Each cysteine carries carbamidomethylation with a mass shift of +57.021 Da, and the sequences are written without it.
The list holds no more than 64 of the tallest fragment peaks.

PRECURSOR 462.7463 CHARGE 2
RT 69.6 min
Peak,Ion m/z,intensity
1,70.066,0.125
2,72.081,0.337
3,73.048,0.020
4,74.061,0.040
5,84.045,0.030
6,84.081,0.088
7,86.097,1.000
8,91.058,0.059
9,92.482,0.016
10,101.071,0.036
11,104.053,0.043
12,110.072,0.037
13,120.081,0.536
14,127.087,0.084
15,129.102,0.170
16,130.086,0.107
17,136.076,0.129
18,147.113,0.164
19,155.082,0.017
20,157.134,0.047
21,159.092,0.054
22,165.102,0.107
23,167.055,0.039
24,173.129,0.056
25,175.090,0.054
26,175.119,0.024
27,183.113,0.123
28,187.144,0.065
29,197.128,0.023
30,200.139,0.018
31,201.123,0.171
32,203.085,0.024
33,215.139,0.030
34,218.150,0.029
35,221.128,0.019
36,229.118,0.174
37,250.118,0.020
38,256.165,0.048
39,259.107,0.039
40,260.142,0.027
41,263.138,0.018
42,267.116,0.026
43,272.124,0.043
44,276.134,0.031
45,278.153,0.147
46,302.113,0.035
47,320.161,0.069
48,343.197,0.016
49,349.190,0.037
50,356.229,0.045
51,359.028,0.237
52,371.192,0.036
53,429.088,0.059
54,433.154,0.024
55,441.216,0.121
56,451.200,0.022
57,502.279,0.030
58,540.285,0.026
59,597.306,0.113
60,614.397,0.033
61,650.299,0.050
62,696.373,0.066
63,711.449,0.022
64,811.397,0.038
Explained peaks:
* 147.113 = y1
* 278.153 = y2
* 441.216 = y3
* 540.285 = y4
* 597.306 = y5
* 696.373 = y6
* 811.397 = y7
* 229.118 = b2
* 129.102 = y1-H2O
* 130.086 = y1-NH3
* 260.142 = y2-H2O
* 201.123 = a2
* 256.165 = internal-VGV
* 263.138 = internal-VY
* 272.124 = internal-DVG
* 320.161 = internal-GVY
* 371.192 = internal-DVGV
* 451.200 = internal-GVYM
* 72.081 = immonium V
* 84.081 = immonium K-NH3
* 86.097 = immonium L/I
* 104.053 = immonium M
* 136.076 = immonium Y
Call: LDVGVYMK (confident)
PTMs: none
Calculated monoisotopic mass: 923.4786 Da
Precursor error: -0.6 ppm
Matched intensity: 57%
Cleavages seen: 7 of 7
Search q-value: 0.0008

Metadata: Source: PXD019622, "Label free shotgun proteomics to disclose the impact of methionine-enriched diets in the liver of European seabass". Species sampled: Dicentrarchus labrax. Digestion: trypsin. The instrument in this experiment was Q Exactive.